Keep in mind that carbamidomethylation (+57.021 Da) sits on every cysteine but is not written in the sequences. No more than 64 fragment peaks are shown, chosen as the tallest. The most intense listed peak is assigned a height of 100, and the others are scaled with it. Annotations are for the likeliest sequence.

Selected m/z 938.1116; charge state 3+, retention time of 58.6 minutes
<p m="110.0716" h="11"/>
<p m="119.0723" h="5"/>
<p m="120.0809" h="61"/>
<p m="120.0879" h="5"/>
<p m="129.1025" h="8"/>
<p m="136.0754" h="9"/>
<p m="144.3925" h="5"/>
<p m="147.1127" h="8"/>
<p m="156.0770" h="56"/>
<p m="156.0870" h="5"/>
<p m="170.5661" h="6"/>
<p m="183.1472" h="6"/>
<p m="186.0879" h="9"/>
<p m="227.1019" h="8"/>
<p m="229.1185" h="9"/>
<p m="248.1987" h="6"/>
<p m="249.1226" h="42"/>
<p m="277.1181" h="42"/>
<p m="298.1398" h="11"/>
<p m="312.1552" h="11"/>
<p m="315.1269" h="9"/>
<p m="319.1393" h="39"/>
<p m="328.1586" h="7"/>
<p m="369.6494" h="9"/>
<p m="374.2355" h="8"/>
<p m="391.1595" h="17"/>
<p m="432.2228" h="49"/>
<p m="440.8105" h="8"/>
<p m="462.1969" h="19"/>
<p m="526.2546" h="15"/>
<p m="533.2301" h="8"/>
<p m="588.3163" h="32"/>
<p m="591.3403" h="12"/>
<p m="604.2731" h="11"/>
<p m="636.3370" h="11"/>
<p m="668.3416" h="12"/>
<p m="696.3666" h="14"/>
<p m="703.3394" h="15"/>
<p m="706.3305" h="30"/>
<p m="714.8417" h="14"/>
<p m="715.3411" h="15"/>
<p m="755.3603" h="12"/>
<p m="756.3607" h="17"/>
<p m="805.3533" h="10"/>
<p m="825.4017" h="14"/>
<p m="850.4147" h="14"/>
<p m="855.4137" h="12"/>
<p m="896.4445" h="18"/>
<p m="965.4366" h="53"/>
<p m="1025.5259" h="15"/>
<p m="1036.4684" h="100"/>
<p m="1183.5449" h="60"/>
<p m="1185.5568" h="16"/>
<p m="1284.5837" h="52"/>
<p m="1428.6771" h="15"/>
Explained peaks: 1036.4684 -> y9, 120.0809 -> Imm-F, 1183.5449 -> y10, 156.0770 -> y1, 965.4366 -> y8, 1284.5837 -> y11, 432.2228 -> y3, 249.1226 -> a2, 277.1181 -> b2, 319.1393 -> y2, 588.3163 -> y5, 706.3305 -> b14-NH3++, 462.1969 -> b4, 391.1595 -> b3, 1428.6771 -> b14, 703.3394 -> y6, 715.3411 -> b14++ isotope, 714.8417 -> b14++, 850.4147 -> y7, 755.3603 -> b15-H2O++, 298.1398 -> PEA internal, 604.2731 -> b6, 110.0716 -> Imm-H, 229.1185 -> VE internal, 186.0879 -> NA internal, 136.0754 -> Imm-Y, 315.1269 -> ENA internal, 533.2301 -> b5, 227.1019 -> PE internal, 328.1586 -> NAAA internal
First choice: FENAAAGNKPEAVEVTFADFDGVLYH as its M+1 isotope (confidence 0.90)
PTMs: none; Formula: C128H183N31O41; Monoisotopic mass: 2810.3188 Da; Backbone bonds with an ion: 16 of 25; Organism: Homo sapiens

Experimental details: The origin of the sample is Homo sapiens. Fragmentation used: HCD.